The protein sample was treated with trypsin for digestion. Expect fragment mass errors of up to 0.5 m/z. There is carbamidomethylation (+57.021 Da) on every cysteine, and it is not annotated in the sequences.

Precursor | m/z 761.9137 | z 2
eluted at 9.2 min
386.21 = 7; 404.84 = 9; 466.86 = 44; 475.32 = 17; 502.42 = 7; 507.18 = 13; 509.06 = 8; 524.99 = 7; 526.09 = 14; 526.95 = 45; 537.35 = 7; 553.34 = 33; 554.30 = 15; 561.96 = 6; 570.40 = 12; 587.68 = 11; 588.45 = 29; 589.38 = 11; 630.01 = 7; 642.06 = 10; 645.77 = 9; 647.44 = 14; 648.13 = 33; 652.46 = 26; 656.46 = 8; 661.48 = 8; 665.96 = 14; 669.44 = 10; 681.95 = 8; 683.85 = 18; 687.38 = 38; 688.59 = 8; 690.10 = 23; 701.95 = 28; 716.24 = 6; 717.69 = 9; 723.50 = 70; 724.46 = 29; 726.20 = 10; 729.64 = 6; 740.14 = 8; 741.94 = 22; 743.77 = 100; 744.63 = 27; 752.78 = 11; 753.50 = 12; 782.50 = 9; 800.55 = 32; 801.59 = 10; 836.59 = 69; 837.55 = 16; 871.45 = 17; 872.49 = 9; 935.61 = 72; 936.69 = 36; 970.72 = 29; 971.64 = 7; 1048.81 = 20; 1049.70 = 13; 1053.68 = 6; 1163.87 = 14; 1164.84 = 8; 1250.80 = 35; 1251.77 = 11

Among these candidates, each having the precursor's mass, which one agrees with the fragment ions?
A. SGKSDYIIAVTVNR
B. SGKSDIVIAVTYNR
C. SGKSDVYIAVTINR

Answer: B

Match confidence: 0.99
Fragment annotation: y4 553.34 | y5 652.46 | y6 723.50 | y7 836.59 | y8 935.61 | y9 1048.81 | y9 2+ 524.99 | y10 1163.87 | y11 1250.80 | y12 2+ 690.10 | b5 475.32 | b6 588.45 | b7 687.38 | b8 800.55 | b10 970.72 | b6-H2O 570.40 | b7-H2O 669.44 | b8-H2O 782.50 | b11-H2O 1053.68 | y4 M+1 554.30 | b6 M+1 589.38 | y6 M+1 724.46 | b8 M+1 801.59 | y7 M+1 837.55 | y8 M+1 936.69 | b10 M+1 971.64 | y9 M+1 1049.70 | y10 M+1 1164.84 | y11 M+1 1251.77